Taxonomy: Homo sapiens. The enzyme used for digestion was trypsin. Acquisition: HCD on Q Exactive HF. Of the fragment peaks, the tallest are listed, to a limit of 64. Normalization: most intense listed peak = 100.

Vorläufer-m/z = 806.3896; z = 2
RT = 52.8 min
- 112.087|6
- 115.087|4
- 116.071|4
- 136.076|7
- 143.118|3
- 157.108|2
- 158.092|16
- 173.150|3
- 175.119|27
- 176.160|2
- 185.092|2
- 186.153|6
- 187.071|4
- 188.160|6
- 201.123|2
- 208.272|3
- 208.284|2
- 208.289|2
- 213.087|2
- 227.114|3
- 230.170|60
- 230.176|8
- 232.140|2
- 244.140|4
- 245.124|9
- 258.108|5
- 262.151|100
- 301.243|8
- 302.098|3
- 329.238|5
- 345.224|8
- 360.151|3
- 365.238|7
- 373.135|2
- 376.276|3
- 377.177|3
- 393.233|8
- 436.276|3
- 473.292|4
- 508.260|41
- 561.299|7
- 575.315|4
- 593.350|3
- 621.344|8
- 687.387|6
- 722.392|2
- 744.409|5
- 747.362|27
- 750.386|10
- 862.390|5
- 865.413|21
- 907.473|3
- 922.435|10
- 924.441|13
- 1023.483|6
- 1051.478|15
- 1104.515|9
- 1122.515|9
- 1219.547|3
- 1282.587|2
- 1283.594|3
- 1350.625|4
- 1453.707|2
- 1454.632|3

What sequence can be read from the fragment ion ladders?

A precursor at m/z 806.3896 with charge 2+ means a neutral mass of 1610.765 Da.

y ions: C-terminus first, starting mass water plus a proton (19.018):
y1 175.119: +156.101 = R
y2 262.151: +87.032 = S
y3 377.177: +115.026 = D
y5 561.299: +184.122 = maybe A + L/I; order not shown
y ion 747.362: +186.063 = maybe W, or A + D, or E + G; order not shown
y ion 862.390: +115.028 = D
y ion 1104.515: +242.125 = maybe E + L/I; order not shown
y ion 1219.547: +115.032 = D
The gap from the last y ion to the whole peptide (MH+) is 392.22, which corresponds to Y with the terminal +229.16

b ladder from the N-terminus, baseline proton = 1.007:
b1 393.233: +392.226 = Y with the terminal +229.16
b2 508.260: +115.027 = D
b3 621.344: +113.084 = L/I
b4 750.386: +129.042 = E
b5 865.413: +115.027 = D
b6 922.435: +57.022 = G
b7 1051.478: +129.043 = E
b8 1122.515: +71.037 = A
b10 1350.625: +228.110 = maybe D + L/I, or E + V, or M + P; order not shown
Subtracting water and the last b ion from MH+: 243.14 = maybe R + S; order not shown

From b 1122.515, y 377.177 and the neutral mass: 113.09 = L/I

The matched sequence, (+229.16)-YDIEDGEAIDSR, has a theoretical mass of 1610.763 Da. Telling L from I takes more than these masses.

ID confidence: 99%
Marked peaks: [(112.087, "immonium R-17"), (136.076, "immonium Y"), (157.108, "y1-18"), (158.092, "y1-17"), (175.119, "y1"), (187.071, "int GE"), (230.170, "whole tag"), (244.140, "y2-18"), (245.124, "y2-17"), (258.108, "int GEA"), (262.151, "y2"), (302.098, "int EDG"), (360.151, "y3-17"), (365.238, "a1"), (373.135, "int DGEA"), (377.177, "y3"), (393.233, "b1"), (508.260, "b2"), (561.299, "y5"), (593.350, "a3"), (621.344, "b3"), (722.392, "a4"), (747.362, "y7"), (750.386, "b4"), (862.390, "y8"), (865.413, "b5"), (922.435, "b6"), (1023.483, "a7"), (1051.478, "b7"), (1104.515, "y10"), (1122.515, "b8"), (1219.547, "y11"), (1350.625, "b10")]
Probable second peptide in the scan: (+229.16)-VSGVDGYETEGIR [z=2] - y3 345.224, b3 473.292, y5 575.315, b5 687.387, b6 744.409, b7 907.473, y8 924.441, y12 1282.587